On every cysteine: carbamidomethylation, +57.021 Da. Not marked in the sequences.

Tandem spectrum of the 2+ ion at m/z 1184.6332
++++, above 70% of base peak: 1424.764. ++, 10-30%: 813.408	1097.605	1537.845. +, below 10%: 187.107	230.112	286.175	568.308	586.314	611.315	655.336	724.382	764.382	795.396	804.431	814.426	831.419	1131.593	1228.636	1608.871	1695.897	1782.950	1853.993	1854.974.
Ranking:
  SVVTQASSAIPVMPLYLSMVFK, very strong
Modified residues: none
Formula: C109H178N24O30S2
Calculated monoisotopic mass: 2367.2582 Da
Explained intensity: 88%
Bond coverage: 11 of 21
From protein: Enoyl-[acyl-carrier-protein] reductase [NADH] (fabV, Q88E33)
Protein positions: 275-296
Taxon: Pseudomonas putida
Residues whose order the peaks leave open: S1-V2, T4-Q5, P11-V12, P14-L17, S18-K22
Marked peaks: 611.315 -> y(5), 1097.605 -> y(9), 1228.636 -> y(10), 1424.764 -> y(12), 1537.845 -> y(13), 1608.871 -> y(14), 1695.897 -> y(15), 1782.950 -> y(16), 1853.993 -> y(17), 187.107 -> b(2), 286.175 -> b(3), 586.314 -> b(6), 831.419 -> b(9), 568.308 -> b(6)-H2O, 655.336 -> b(7)-H2O, 813.408 -> b(9)-H2O, 230.112 -> int(TQ)

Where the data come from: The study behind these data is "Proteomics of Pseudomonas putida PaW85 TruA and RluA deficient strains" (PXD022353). Species sampled: Pseudomonas putida KT2440. Conditions of this sample: strain: PaW85 (KT2440 isogenic); material: whole cells; genotype: rluA deletion; medium: M9 glucose + casamino acids; time: mid-log phase. Proteolysis was carried out with trypsin. The spectra were recorded on LTQ Orbitrap XL.